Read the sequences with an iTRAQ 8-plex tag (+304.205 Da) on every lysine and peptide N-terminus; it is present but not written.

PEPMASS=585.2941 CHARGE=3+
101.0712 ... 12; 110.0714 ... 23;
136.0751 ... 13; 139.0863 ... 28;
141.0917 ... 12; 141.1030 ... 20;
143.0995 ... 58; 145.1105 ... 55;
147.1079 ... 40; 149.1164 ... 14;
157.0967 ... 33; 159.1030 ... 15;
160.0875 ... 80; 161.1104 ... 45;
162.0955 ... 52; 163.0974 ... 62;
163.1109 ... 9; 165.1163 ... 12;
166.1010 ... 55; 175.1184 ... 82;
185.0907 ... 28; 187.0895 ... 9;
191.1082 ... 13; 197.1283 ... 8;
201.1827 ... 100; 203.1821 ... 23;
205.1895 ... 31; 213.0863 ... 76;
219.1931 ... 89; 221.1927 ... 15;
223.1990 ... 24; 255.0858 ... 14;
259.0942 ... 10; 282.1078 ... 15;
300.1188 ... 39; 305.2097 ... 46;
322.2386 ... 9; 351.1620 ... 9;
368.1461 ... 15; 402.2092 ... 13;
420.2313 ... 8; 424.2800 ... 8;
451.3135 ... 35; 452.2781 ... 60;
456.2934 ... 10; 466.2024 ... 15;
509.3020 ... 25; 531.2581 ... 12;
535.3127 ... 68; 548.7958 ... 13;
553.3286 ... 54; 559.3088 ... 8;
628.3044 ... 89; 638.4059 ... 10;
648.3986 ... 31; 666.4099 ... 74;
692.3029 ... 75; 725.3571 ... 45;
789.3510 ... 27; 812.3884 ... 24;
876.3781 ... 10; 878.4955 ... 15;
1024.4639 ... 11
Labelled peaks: 175.1184 y1 +R, 466.2024 y4 +SM[+15.9949]G, 692.3029 y6 +PE, 789.3510 y7 +P, 876.3781 y8 +S, 452.2781 b1 +F, 553.3286 b2 +T, 666.4099 b3 +L, 878.4955 b5 +PD, 402.2092 y4-CH4SO, 628.3044 y6-CH4SO, 725.3571 y7-CH4SO, 812.3884 y8-CH4SO, 1024.4639 y10-CH4SO, 535.3127 b2-H2O, 648.3986 b3-H2O, 424.2800 a1, 638.4059 a3, 282.1078 int(PDS-H2O), 300.1188 int(PDS), 305.2097 whole tag
Peptide call: FTLPDSPPESM[+15.9949]GR
Est. probability: 99%
Theoretical neutral mass: 1752.8659 Da
Precursor mass error: -3.1 ppm
Order not shown by the fragments: P4-D5, P8-E9, S10-G12

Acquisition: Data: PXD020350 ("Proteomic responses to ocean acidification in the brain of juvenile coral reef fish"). Sample species: Acanthochromis polyacanthus. Experimental condition: material: whole brain; time: juvenile, 5 weeks old; extract: protein, tryptic peptides, SCX fractionated; mixed channels: control and elevated CO2 (short-term, long-term, inter-generational) for sensitive and tolerant parental phenotypes. Digestion was done with trypsin. Spectrometer: Q Exactive HF.